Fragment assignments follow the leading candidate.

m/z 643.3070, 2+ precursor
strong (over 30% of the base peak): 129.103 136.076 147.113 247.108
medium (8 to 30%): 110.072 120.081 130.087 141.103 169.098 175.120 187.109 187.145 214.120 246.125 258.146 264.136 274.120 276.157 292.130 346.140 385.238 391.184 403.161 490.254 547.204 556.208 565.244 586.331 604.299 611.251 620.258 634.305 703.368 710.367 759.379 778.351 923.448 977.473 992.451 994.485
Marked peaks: y1 (147.113) | y2 (276.157) | y3 (391.184) | y4 (490.254) | y5 (604.299) | y6 (703.368) | y8 (923.448) | y9 (994.485) | b2 (292.130) | y1-H2O (129.103) | y1-NH3 (130.087) | y2-H2O (258.146) | y9-NH3 (977.473) | b2-H2O (274.120) | b3-NH3 (346.140) | b4-NH3 (403.161) | b5-H2O (565.244) | b7-H2O (778.351) | b9-H2O (992.451) | a2 (264.136) | parent-H2O²⁺ (634.305) | internal VN (214.120) | Imm-Y (136.076)
Top hit: QYAGYVNVDEK
How sure: firm
Calculated monoisotopic mass: 1284.5986 Da; Precursor mass error: +0.6 ppm; Explained intensity: 65%; Bonds covered: 8 of 10; Stretches of unproven order: Q1-Y2, G4-Y5

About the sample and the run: The digestion used trypsin. Ion dissociation was performed by HCD.